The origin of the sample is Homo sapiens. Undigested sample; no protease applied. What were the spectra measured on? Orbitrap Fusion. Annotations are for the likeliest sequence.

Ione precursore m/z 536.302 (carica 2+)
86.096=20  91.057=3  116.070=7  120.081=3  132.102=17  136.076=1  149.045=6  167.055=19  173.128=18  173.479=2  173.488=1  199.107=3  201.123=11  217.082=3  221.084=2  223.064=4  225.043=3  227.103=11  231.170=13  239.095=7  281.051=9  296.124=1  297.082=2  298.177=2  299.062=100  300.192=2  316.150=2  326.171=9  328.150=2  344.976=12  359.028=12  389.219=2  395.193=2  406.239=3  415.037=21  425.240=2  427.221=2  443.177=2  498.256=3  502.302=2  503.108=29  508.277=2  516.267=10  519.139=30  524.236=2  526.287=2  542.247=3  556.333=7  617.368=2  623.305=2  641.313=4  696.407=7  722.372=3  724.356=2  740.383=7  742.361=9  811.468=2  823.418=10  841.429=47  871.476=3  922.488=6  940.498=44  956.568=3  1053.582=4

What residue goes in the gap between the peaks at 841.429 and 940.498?
The residue mass of valine (V) is 99.068, which matches the gap of 99.069.

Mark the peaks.
841.429 (b8), 940.498 (b9), 86.096 (imm(L/I)), 173.128 (a2), 132.102 (y1), 231.170 (y2), 201.123 (b2), 516.267 (b5), 823.418 (b8-H2O), 326.171 (internal PEV), 742.361 (b7), 556.333 (y5), 922.488 (b9-H2O), 498.256 (b5-H2O), 871.476 (y8), 300.192 (b3), 316.150 (internal VDT), 425.240 (internal PEVV), 724.356 (b7-H2O), 427.221 (internal TPEV), 443.177 (internal DTPE), 328.150 (internal TPE)

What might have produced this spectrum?
SIVDTPEVVL - 99%

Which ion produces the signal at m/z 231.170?
The peak at m/z 231.170 comes from y2, that is, the last 2 residues (VL), charge 1+.

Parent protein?
Nebulin (NEB, P20929), residues 4159 to 4168.